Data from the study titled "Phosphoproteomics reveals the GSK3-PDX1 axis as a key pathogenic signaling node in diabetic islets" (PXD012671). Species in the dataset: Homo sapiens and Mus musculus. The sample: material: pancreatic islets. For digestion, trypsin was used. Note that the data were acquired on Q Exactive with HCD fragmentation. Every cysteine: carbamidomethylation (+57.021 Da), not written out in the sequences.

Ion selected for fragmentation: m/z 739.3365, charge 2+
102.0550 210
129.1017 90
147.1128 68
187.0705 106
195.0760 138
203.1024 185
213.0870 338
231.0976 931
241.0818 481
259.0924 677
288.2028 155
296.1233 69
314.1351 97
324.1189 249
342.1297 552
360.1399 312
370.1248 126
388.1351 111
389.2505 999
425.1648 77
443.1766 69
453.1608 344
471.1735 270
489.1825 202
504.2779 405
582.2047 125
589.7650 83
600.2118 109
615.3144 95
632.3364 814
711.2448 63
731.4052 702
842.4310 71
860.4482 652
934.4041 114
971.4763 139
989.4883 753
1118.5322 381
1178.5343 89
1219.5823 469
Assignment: EETEEEVQDTRL
Reliability: near certain, 99%
Modifications: none
Molecular formula: C59H96N16O28
Intensity explained: 81%
Cleavages seen: 9 of 11
Protein: Cystic fibrosis transmembrane conductance regulator (CFTR, P13569)
Protein's organism: Homo sapiens
Fragment assignments: 102.0550 a1, 231.0976 a2, 241.0818 b2-H2O, 259.0924 b2, 288.2028 y2, 342.1297 b3-H2O, 360.1399 b3, 370.1248 EEE-H2O internal, 388.1351 EEE internal, 389.2505 y3, 471.1735 b4-H2O, 489.1825 b4, 504.2779 y4, 600.2118 b5-H2O, 615.3144 y5-NH3, 632.3364 y5, 731.4052 y6, 842.4310 y7-H2O, 860.4482 y7, 971.4763 y8-H2O, 989.4883 y8, 1118.5322 y9, 1219.5823 y10